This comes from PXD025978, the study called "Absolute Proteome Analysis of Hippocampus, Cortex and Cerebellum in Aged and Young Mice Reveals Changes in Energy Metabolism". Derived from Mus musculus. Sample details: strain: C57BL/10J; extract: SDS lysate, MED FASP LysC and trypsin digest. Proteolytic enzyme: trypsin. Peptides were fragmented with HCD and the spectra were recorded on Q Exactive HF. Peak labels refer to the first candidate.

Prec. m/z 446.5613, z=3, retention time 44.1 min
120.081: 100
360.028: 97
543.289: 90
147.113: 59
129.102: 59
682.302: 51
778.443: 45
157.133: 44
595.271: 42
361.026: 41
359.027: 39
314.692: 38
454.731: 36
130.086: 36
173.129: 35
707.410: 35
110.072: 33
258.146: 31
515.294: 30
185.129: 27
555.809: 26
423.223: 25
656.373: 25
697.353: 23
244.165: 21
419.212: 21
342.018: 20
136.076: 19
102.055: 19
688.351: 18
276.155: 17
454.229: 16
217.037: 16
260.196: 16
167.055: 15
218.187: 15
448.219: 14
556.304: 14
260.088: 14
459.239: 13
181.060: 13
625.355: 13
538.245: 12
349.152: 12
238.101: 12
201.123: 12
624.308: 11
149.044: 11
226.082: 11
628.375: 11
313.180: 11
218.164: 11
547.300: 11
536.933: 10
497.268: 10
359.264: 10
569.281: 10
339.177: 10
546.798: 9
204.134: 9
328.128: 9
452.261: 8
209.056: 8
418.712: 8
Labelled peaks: 147.113 is y_1 +K; 276.155 is y_2 +E; 423.223 is y_3 +F; 538.245 is y_4 +D; 595.271 is y_5 +G; 682.302 is y_6 +S; 569.281 is y_10(2+); 201.123 is b_2 +SI; 543.289 is b_5 +RGE; 656.373 is b_6 +L; 129.102 is y_1-18; 130.086 is y_1-17; 258.146 is y_2-18; 173.129 is a_2; 515.294 is a_5; 628.375 is a_6; 260.088 is internal SGD; 102.055 is imm. E; 120.081 is imm. F
Proposed sequence: SIRGELSGDFEK (prob. 99%)
Molecular formula: C57H92N16O21; Mass error: -0.2 ppm; Bond coverage: 8 of 11; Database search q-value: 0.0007; Observed mass: 1336.662 Da; Cleavage: one end was not made by the enzyme; Order not fixed by the main ion series: S1-I2, R3-E5